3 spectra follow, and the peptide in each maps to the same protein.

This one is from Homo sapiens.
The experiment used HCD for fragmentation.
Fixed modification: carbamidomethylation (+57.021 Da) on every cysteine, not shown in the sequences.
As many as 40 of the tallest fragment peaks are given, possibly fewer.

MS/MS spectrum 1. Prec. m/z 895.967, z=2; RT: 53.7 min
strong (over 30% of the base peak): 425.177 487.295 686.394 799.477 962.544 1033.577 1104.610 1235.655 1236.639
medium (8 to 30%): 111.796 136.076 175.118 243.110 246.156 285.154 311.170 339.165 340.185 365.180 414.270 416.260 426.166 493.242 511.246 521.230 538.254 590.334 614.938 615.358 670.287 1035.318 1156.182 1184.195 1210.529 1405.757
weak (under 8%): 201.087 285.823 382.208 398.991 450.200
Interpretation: EAANGLMAAYLAQAGLAR - almost certain
Annotated peaks: {"immonium Y": 136.08, "y_1+": 175.12, "b_2+": 201.09, "ANG internal": 243.11, "y_2+": 246.16, "NGL internal": 285.15, "y_4+": 416.26, "b_5-H2O+": 425.18, "b_5-NH3+": 426.17, "y_5+": 487.30, "b_6-H2O+": 538.25, "y_6+": 615.36, "b_7-NH3+": 670.29, "y_7+": 686.39, "y_8+": 799.48, "y_9+": 962.54, "y_10+": 1033.58, "y_11+": 1104.61, "y_12+": 1235.66, "y_14+": 1405.76}

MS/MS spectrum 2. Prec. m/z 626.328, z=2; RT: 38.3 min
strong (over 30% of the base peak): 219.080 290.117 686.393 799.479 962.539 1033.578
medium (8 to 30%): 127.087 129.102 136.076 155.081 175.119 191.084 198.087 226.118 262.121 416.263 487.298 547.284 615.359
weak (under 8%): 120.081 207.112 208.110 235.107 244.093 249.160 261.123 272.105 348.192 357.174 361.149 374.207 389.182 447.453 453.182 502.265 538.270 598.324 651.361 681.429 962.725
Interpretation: M[Oxidation]AAYLAQAGLAR - almost certain
Annotated peaks: {"immonium Y": 136.08, "b_2-CH4SO+": 155.08, "y_1+": 175.12, "a_2+": 191.08, "AY-CO internal": 207.11, "b_2+": 219.08, "b_3-CH4SO+": 226.12, "AY internal": 235.11, "a_3+": 262.12, "b_3-H2O+": 272.11, "b_3+": 290.12, "AYL internal": 348.19, "b_4-CH4SO+": 389.18, "y_4+": 416.26, "b_4+": 453.18, "y_5+": 487.30, "b_5-CH4SO+": 502.27, "y_6+": 615.36, "y_7+": 686.39, "y_8+": 799.48, "y_9+": 962.54, "y_10+": 1033.58}

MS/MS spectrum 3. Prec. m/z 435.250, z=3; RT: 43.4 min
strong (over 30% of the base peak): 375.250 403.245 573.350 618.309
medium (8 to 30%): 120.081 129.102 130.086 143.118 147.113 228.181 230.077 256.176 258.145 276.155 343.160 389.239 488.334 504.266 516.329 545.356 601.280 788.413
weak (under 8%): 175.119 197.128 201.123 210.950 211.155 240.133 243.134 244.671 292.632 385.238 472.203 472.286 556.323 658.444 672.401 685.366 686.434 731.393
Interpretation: RVFIGINDLEK - almost certain
Annotated peaks: {"b_2-NH3++": 120.08, "y_1-H2O+": 129.10, "y_1-NH3+": 130.09, "y_1+": 147.11, "a_2+": 228.18, "ND internal": 230.08, "LE internal": 243.13, "b_2+": 256.18, "y_2-H2O+": 258.15, "y_2+": 276.16, "IND internal": 343.16, "a_3+": 375.25, "b_3-H2O+": 385.24, "y_3+": 389.24, "b_3+": 403.25, "NDLE internal": 472.20, "a_4+": 488.33, "y_4+": 504.27, "b_4+": 516.33, "a_5+": 545.36, "b_5-NH3+": 556.32, "b_5+": 573.35, "y_5-NH3+": 601.28, "y_5+": 618.31, "b_6+": 686.43, "y_6+": 731.39, "y_7+": 788.41}

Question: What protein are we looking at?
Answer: Collectin-11 (COLEC11, Q9BWP8).

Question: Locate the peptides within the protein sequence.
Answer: EAANGLMAAYLAQAGLAR (183-200), MAAYLAQAGLAR (189-200), RVFIGINDLEK (200-210).

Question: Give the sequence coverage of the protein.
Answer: Covered: 28 of 271 residues = 10%.